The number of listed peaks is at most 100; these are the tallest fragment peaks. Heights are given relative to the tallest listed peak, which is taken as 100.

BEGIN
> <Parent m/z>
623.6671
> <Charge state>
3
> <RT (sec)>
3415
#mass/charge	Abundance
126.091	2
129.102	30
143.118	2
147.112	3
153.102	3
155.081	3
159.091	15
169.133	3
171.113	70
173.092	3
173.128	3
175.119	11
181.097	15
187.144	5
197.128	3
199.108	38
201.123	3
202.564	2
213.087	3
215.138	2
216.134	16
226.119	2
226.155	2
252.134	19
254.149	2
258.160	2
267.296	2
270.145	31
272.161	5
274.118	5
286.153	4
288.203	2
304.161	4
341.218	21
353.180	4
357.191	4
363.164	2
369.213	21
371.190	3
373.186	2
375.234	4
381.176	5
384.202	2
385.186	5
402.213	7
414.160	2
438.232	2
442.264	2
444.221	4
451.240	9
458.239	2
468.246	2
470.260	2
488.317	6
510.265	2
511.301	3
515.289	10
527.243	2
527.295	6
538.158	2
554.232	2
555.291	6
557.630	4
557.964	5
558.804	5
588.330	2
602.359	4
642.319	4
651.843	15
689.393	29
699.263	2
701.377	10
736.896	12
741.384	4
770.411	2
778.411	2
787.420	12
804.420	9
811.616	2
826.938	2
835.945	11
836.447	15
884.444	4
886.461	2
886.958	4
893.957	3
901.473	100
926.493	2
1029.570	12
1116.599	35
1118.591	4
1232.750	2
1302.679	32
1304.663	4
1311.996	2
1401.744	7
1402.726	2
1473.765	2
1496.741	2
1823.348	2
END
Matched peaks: 175.119 (y1 +R), 288.203 (y2 +L), 375.234 (y3 +S), 488.317 (y4 +L), 602.359 (y5 +N), 689.393 (y6 +S), 804.420 (y7 +D), 901.473 (y8 +P), 451.240 (y8^2), 1029.570 (y9 +K), 515.289 (y9^2), 1116.599 (y10 +S), 558.804 (y10^2), 1302.679 (y11 +W), 651.843 (y11^2), 1401.744 (y12 +V), 701.377 (y12^2), 736.896 (y13^2 +A), 787.420 (y14^2 +T), 835.945 (y15^2 +P), 557.630 (y15^3), 886.461 (y16^2 +T), 199.108 (b2 +PT), 468.246 (b5 +PTA), 884.444 (y8-NH3), 778.411 (y14-H2O^2), 826.938 (y15-H2O^2), 181.097 (b2-H2O), 171.113 (a2), 155.081 (int(TA-H2O)), 173.092 (int(TA)), 173.128 (int(LS-CO)), 201.123 (int(LS)), 213.087 (int(PD)), 216.134 (int(SK)), 226.155 (int(KP)), 252.134 (int(PTA-H2O)), 254.149 (int(TAV-H2O)), 258.160 (int(VW-CO)), 270.145 (int(PTA)), 272.161 (int(TAV)), 274.118 (int(WS)), 286.153 (int(VW)), 357.191 (int(AVW)), 369.213 (int(PTAV)), 371.190 (int(TPTA)), 373.186 (int(VWS)), 384.202 (int(WSK-H2O)), 402.213 (int(WSK)), 414.160 (int(PDSN)), 444.221 (int(AVWS)), 458.239 (int(TAVW)), 527.243 (int(PDSNL)), 555.291 (int(PTAVW)), 642.319 (int(PTAVWS)), 159.091 (immonium W), 557.964 (y15^3 M+1), 836.447 (y15^2 M+1), 886.958 (y16^2 M+1)
Proposed peptides:
1. PTPTAVWSKPDSNLSLR (prob. 0.99)
PTMs: none
Calculated monoisotopic mass: 1867.9792 Da
Precursor error: +0.1 ppm
Matched intensity: 81%
Bond coverage: 16 of 16
Protein: Titin (TTN, Q8WZ42)
Species: Homo sapiens
Neutral mass: 1867.979 Da
Order not shown by the fragments: none

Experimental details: Derived from Homo sapiens. Conditions of this sample: clinical group: histologically normal; time: adult; material: heart; extract: SDS-PAGE gel protein fractionation; method: gel fractionation, LTQ Orbitrap Elite; fraction: 10. For digestion, trypsin was used. Fragmentation technique: HCD.